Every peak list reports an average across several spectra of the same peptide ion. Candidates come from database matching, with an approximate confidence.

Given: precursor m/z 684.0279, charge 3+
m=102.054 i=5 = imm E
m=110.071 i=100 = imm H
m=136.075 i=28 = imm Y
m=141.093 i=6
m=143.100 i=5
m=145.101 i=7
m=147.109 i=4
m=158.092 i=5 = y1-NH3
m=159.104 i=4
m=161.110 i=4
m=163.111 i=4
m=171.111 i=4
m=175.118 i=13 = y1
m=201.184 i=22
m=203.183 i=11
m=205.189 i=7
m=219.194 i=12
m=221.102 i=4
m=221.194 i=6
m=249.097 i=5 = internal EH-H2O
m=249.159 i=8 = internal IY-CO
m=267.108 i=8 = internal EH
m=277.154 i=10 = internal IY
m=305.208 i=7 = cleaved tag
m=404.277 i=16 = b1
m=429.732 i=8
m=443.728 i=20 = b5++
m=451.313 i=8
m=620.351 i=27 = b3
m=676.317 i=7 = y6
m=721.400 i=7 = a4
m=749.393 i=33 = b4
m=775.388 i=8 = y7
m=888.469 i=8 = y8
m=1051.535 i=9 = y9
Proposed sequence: (itraq8)-VTDEHIYLVVNAGC(cam)R [confident, 99%]
Modified residues: an iTRAQ 8-plex tag on the N-terminus and carbamidomethylation on C14
Molecular formula: C82[13C]7H144N25[15N]O27S
Explained intensity: 74%
Backbone bonds with an ion: 9 of 14
Protein: Aminomethyltransferase, mitochondrial (GDCST, O65396)
Order taken from the database: T2-D3, V10-C14

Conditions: organism=Arabidopsis thaliana. Fragment ions were generated by HCD.